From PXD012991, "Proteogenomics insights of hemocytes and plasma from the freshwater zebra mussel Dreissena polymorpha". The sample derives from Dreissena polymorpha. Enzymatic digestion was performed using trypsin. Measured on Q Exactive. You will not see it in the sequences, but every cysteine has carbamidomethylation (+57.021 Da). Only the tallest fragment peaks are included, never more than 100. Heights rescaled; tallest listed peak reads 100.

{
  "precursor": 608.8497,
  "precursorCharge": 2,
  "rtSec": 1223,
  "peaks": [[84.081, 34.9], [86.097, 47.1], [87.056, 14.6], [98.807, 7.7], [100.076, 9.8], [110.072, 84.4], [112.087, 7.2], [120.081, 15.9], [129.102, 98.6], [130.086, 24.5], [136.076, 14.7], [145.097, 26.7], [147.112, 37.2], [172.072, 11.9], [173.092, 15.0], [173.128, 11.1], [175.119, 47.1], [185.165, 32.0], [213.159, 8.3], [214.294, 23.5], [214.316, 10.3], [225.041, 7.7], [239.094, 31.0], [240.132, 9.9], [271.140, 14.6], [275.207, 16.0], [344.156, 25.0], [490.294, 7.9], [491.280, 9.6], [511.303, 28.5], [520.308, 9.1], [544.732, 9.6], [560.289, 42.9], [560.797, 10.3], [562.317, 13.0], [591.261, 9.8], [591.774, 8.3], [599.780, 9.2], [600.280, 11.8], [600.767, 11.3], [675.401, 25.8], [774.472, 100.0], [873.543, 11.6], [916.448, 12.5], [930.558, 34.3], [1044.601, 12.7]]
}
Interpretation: ATNGVVLASEKK
Assignment confidence: 99%
Modified residues: none
Chemical formula: C52H93N15O18
Bond coverage: 9 of 11
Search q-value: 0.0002
Protein match: Proteasome subunit alpha type (DPMN_075789, A0A9D3YL62)
Taxon: Dreissena polymorpha
Residues whose order the peaks leave open: A1-T2, S9-E10
Ion assignments: 147.11: y1 | 275.21: y2 | 491.28: y4 | 562.32: y5 | 675.40: y6 | 774.47: y7 | 873.54: y8 | 930.56: y9 | 1044.60: y10 | 173.09: b2 | 344.16: b4 | 129.10: y1-18 | 130.09: y1-17 | 145.10: a2 | 271.14: NGV internal | 84.08: K-17 immonium | 86.10: L/I immonium | 87.06: N immonium